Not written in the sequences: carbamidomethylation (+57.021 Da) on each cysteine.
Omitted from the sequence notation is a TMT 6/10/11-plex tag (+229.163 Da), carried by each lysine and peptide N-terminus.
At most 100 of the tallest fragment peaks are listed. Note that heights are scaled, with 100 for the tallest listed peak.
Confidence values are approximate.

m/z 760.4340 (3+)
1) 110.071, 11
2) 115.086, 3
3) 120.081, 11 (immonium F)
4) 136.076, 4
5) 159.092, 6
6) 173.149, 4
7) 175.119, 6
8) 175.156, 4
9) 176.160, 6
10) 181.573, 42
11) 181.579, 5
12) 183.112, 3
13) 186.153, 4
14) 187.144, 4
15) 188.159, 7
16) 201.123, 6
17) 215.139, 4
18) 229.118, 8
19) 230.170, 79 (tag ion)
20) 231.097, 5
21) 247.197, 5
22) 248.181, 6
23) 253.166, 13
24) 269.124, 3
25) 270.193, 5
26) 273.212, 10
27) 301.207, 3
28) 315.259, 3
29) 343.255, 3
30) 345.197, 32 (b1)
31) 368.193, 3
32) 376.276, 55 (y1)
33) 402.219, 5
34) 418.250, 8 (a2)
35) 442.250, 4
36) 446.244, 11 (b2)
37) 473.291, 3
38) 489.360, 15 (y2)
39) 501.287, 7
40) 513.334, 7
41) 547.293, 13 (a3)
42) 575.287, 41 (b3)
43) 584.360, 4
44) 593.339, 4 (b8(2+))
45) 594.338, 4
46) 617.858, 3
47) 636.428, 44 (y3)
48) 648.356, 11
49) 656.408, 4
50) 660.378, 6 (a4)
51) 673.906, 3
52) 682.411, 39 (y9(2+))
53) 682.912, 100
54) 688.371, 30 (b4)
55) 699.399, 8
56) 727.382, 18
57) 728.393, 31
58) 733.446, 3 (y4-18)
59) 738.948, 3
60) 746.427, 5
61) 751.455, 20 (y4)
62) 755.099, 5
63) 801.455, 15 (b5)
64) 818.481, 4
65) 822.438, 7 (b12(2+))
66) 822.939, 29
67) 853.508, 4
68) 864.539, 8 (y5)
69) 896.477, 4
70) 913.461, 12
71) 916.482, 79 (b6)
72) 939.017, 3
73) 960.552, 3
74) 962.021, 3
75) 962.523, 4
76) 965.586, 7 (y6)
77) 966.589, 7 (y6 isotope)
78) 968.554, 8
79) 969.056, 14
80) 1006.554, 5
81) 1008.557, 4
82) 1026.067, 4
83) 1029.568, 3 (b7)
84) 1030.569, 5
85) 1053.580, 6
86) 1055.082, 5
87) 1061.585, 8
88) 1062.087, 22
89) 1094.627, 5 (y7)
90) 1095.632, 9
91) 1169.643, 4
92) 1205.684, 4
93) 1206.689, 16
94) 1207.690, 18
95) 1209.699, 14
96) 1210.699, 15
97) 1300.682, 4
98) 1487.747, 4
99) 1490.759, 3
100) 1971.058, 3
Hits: {"DTELLDLRETIDFLK": "near certain, 99%"}
Mods: only the fixed ones; Calculated monoisotopic mass: 2278.2826 Da; Explained intensity: 45%; Residues the ladder does not order: none

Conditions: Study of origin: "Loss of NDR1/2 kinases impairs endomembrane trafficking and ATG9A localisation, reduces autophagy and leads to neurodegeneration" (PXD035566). The biological source of the sample is Mus musculus. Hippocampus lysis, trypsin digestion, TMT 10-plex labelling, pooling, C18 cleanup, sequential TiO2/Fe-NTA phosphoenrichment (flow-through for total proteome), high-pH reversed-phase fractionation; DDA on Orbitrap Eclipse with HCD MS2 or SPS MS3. Recorded for this sample: strain: C57BL/6J background; material: hippocampus; time: postnatal day 20; extract: total proteome (phospho-enrichment flow-through), high-pH reversed-phase fraction; tmt mix: 5 control and 5 Ndr1/2 double knockout hippocampi; fraction: high-pH fraction 4. For digestion, trypsin was used. MS2 spectra: HCD, acquired on Orbitrap Eclipse.